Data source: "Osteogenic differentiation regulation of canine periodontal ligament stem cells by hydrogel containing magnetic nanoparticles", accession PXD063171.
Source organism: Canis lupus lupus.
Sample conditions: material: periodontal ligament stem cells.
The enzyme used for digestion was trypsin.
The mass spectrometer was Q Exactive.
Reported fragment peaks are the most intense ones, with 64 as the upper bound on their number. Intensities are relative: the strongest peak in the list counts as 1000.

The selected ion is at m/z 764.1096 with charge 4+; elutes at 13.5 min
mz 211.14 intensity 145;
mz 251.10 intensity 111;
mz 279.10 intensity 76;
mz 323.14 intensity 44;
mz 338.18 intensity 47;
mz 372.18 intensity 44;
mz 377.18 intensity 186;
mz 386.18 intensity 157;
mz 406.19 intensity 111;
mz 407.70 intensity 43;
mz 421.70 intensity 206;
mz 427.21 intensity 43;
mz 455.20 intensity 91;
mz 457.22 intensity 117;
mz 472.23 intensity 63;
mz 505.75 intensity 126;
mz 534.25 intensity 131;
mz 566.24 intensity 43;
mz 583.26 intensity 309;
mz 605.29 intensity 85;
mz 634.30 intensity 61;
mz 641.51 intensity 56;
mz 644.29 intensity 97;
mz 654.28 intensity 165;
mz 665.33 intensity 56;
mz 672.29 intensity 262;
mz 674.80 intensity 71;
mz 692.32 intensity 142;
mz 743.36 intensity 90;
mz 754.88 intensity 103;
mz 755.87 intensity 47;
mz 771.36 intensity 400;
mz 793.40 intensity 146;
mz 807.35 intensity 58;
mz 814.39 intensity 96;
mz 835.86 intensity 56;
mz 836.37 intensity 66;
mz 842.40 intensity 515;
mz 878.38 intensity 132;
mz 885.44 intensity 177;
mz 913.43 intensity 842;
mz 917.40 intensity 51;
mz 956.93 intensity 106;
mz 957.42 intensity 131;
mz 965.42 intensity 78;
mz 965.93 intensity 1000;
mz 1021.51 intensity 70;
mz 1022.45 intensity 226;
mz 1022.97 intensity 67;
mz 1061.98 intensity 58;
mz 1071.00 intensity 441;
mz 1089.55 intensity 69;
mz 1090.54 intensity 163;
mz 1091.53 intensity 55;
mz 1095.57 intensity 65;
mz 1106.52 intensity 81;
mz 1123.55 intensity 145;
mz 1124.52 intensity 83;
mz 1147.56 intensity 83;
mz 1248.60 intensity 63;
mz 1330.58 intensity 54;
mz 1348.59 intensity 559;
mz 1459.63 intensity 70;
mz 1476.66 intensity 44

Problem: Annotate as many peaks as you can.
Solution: y4 406.19; y6 +GA 534.25; y7 +A 605.29; y8 +S 692.32; y10 +GE 878.38; y11 +S 965.42; y15 1348.59; y15 2+ 674.80; y16 +Q 1476.66; y17 2+ +H 807.35; y18 2+ +G 835.86; y19 2+ +Y 917.40; y20 2+ +P 965.93; y20 3+ 644.29; y22 2+ +PL 1071.00; y23 2+ +A 1106.52; b6 672.29; b7 +V 771.36; b7 2+ 386.18; b8 +A 842.40; b8 2+ 421.70; b9 +A 913.43; b9 2+ 457.22; b10 2+ +P 505.75; y15-H2O 1330.58; y16-NH3 1459.63; y20-H2O 2+ 956.93; y20-NH3 2+ 957.42; y22-H2O 2+ 1061.98; b6-H2O 654.28; b7-H2O 2+ 377.18; a7 743.36; a9 885.44; int PL 211.14; int GHQ 323.14; int PYGH 455.20; int PYGHQ 583.26; y18 2+ iso1 836.37

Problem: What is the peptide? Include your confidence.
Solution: DRSPESVAAPLPYGHQPQTGSGESAGASGDK, 0.99

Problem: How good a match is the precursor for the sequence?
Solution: m/z calculated: 764.1103. Resulting error: -1.0 ppm.

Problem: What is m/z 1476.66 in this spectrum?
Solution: At m/z 1476.66 the ion is y16, which denotes the last 16 residues (QPQTGSGESAGASGDK), charge 1+.